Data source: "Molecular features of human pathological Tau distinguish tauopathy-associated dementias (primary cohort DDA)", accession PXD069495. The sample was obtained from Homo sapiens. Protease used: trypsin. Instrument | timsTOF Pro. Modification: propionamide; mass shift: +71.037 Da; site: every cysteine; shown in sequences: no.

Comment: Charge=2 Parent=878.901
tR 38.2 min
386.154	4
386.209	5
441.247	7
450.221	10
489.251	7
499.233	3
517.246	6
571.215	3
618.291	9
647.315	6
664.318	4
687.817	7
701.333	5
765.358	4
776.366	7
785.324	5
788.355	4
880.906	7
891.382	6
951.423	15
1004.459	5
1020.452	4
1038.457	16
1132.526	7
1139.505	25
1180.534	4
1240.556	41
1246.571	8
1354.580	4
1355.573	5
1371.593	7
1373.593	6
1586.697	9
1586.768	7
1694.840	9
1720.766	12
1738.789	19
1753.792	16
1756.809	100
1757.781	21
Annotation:
  450.221 y4
  664.318 y6 +DV
  765.358 y7 +T
  951.423 y9 +AD
  1038.457 y10 +S
  1139.505 y11 +T
  1240.556 y12 +T
  1371.593 y13 +M
  1586.697 y15 +SQ
  386.209 b4
  517.246 b5 +M
  618.291 b6 +T
  1020.452 y10-H2O
  1354.580 y13-NH3
  785.324 y15-NH3++
  499.233 b5-H2O
  701.333 b7-H2O
  788.355 b8-H2O
  489.251 a5
  1355.573 y13-NH3 M+1
Top candidate: GLSQMTTSADTDVDTSK (0.99)
PTMs: none; Molecular formula: C69H117N19O32S